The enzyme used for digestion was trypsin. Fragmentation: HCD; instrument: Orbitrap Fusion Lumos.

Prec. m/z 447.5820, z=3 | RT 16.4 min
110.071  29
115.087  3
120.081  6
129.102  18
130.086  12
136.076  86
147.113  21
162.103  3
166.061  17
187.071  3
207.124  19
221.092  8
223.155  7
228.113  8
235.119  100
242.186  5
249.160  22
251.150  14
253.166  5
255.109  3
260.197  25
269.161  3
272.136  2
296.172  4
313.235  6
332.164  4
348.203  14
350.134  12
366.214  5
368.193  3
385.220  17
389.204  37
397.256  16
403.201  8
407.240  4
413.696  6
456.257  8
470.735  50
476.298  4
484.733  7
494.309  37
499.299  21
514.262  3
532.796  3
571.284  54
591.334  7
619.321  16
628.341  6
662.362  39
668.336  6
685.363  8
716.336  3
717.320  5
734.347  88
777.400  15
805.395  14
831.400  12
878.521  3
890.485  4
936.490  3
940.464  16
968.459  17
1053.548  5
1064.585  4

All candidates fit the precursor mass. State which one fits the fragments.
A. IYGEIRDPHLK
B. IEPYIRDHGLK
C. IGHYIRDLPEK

Best fit: A

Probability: 99%
Fragment ions:
* 110.071 = immonium H
* 129.102 = y1-H2O+
* 130.086 = y1-NH3+
* 136.076 = immonium Y
* 147.113 = y1+
* 242.186 = y2-H2O+
* 249.160 = a2+
* 260.197 = y2+
* 348.203 = internal-PHL
* 350.134 = internal-YGE
* 385.220 = internal-IRD
* 397.256 = y3+
* 456.257 = internal-GEIR
* 476.298 = y4-H2O+
* 494.309 = y4+
* 514.262 = internal-EIRD
* 532.796 = y9++
* 878.521 = y7+
* 1064.585 = y9+